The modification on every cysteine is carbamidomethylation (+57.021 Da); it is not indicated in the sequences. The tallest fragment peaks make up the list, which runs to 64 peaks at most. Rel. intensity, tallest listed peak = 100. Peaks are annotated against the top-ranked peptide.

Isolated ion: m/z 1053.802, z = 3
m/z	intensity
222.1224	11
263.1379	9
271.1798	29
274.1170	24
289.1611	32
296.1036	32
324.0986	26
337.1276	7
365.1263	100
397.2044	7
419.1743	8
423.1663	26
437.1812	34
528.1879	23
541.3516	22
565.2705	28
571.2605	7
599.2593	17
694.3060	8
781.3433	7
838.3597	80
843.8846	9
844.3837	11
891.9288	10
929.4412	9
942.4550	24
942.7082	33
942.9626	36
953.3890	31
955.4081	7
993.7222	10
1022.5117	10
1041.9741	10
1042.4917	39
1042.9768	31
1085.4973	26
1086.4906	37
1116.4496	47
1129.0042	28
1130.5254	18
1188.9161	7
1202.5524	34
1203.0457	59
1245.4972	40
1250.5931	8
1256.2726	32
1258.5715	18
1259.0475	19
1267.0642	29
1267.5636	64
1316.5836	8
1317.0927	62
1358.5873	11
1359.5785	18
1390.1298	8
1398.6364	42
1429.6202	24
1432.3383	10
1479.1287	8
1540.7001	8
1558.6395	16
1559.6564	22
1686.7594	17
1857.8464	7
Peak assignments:
* 365.1263 = b3
* 838.3597 = y7
* 1267.5636 = y22++ isotope
* 1203.0457 = y21++ isotope
* 1116.4496 = y9
* 1245.4972 = y10
* 1202.5524 = y21++
* 296.1036 = CY-CO internal
* 289.1611 = y2
* 953.3890 = y8
* 1267.0642 = y22++
* 565.2705 = y4
* 1129.0042 = y20++
* 1085.4973 = y19++
* 423.1663 = CYV internal
* 324.0986 = CY internal
* 1429.6202 = y12
* 528.1879 = b4
* 1258.5715 = y22-NH3++
* 1686.7594 = y14
* 1558.6395 = y13
* 1358.5873 = y11
* 844.3837 = y14++ isotope
* 1041.9741 = y18++
* 843.8846 = y14++
* 263.1379 = YV internal
* 694.3060 = y5
* 1316.5836 = y23++
* 397.2044 = PEGL internal
* 781.3433 = y6
* 337.1276 = a3
Shortlist: {"GFCYVEFSSPEGLKEALEYN[Deamidated]GSEFENR": 0.99}
Monoisotopic mass: 3158.3815 Da | Share of listed intensity explained: 57% | Bond coverage: 19 of 26 | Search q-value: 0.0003 | Precursor neutral mass: 3158.384 Da

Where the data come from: Taxonomy: Trichoplax sp. H2. Sample details: material: whole animals. Proteins were proteolysed with trypsin. The measurements used Q Exactive as the mass spectrometer and HCD for fragmentation.